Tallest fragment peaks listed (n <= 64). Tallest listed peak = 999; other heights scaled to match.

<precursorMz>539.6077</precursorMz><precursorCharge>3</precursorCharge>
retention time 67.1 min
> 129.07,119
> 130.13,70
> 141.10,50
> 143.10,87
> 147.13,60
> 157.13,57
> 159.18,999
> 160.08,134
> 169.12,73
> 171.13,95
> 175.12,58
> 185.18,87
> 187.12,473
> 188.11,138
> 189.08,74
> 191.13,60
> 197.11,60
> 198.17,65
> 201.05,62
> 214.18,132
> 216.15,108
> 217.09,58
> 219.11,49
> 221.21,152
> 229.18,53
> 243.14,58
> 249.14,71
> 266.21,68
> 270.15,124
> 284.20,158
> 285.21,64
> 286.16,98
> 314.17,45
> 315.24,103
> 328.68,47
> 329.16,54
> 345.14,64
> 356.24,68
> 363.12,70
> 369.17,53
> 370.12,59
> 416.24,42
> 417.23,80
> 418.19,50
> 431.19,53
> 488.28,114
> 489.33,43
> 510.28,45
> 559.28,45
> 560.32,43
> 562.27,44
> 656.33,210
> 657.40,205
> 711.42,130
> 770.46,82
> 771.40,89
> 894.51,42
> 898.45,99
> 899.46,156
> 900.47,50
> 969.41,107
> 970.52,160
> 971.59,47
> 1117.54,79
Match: SVVNTFAGANPAGFHK
Probability correct: 0.99
Also possible: n/a
Molecular formula: C73H109N21O21 | Calculated monoisotopic mass: 1615.8107 Da | Precursor error: -5.8 ppm | Protein match: Aminopeptidase N (AB1Y20_008908, A0AB34K2L6) | Protein's organism: Prymnesium parvum
Annotated peaks:
147.13  y1
284.20  y2
431.19  y3
216.15  y3^2
488.28  y4
559.28  y5
656.33  y6
328.68  y6^2
770.46  y7
898.45  y9
969.41  y10
187.12  b2
286.16  b3
129.07  y1-H2O
266.21  y2-H2O
169.12  b2-H2O
159.18  a2
489.33  y4 M+1

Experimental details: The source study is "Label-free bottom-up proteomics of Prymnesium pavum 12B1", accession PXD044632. The sample originates from Prymnesium parvum. Sample details: strain: 12B1; material: lyophilized cell pellet; extract: tryptic peptides (urea/SDS lysate). The digest was prepared with trypsin. Peptides were fragmented with HCD and the spectra were recorded on Orbitrap Fusion. MS2 resolution: low (0.5 m/z tolerance).